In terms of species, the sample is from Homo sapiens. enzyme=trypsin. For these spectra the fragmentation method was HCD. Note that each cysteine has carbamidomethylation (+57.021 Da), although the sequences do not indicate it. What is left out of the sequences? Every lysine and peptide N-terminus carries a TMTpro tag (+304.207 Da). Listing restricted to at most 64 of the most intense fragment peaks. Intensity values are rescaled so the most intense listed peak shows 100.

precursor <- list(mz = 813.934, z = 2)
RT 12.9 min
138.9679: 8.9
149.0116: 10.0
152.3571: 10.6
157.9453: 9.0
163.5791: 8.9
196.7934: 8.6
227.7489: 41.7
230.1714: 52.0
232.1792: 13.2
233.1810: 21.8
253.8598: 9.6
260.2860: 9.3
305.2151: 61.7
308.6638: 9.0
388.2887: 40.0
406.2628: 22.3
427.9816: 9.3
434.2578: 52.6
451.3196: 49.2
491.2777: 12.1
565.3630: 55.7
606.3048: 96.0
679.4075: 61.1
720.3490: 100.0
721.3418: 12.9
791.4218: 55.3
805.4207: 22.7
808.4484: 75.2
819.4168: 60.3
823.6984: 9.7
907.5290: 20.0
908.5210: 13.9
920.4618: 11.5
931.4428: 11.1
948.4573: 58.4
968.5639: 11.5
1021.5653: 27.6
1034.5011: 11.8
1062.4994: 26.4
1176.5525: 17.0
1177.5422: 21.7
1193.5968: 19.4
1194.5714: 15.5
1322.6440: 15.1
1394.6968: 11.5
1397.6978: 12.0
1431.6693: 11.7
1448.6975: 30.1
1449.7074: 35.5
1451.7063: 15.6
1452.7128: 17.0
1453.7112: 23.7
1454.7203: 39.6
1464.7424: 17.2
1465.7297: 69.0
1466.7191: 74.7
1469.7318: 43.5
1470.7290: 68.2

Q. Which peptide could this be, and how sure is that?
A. EGDNVENNK, 99%

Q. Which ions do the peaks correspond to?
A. 305.2151 = cleaved tag, 406.2628 = a1, 434.2578 = b1, 451.3196 = y1, 491.2777 = b2, 565.3630 = y2, 606.3048 = b3, 679.4075 = y3, 720.3490 = b4, 791.4218 = y4-NH3, 805.4207 = prec-NH3^2, 808.4484 = y4, 819.4168 = b5, 920.4618 = a6, 931.4428 = b6-NH3, 948.4573 = b6, 1021.5653 = y6, 1034.5011 = a7, 1062.4994 = b7, 1176.5525 = b8, 1193.5968 = y8

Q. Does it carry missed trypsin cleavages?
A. None were missed.